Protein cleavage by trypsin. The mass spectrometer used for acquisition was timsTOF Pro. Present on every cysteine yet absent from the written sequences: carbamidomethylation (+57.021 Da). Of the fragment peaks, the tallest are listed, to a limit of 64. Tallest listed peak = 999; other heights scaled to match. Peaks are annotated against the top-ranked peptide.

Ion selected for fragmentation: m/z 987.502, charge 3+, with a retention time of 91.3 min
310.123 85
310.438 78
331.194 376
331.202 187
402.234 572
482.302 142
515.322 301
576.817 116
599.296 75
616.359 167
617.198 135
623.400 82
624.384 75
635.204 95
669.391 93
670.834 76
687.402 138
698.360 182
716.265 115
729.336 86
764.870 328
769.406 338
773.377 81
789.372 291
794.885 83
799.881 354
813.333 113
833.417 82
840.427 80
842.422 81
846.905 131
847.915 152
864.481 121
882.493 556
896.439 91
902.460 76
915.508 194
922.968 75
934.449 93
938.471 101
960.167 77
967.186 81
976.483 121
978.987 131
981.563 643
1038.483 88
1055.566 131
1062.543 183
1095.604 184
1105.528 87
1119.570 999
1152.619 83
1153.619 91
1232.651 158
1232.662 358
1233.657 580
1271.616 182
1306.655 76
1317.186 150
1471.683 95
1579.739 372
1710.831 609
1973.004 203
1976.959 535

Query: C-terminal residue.
K, lysine.

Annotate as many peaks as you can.
331.194 = y_3, 402.234 = y_4, 515.322 = y_5, 616.359 = y_6, 687.402 = y_7, 915.508 = y_9, 1062.543 = y_10, 1119.570 = y_11, 1232.651 = y_12, 482.302 = b_5, 698.360 = b_7, 769.406 = b_8, 882.493 = b_9, 981.563 = b_10, 1095.604 = b_11, 1152.619 = b_12, 1471.683 = b_15, 669.391 = y_7-H2O, 1055.566 = y_11-CH4SO, 896.439 = y_18-NH3^2+, 864.481 = b_9-H2O, 1710.831 = b_18-H2O, 1153.619 = b_12 isotope

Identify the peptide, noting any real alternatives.
VPTLATDALVNGGM[Oxidation]DGSILGM[Oxidation]DLATLAPSK
Confidence: 99%

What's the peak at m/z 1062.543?
At m/z 1062.543 the ion is y_10, which denotes the last 10 residues (MDLATLAPSK), charge 1+.

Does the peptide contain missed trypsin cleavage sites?
None were missed.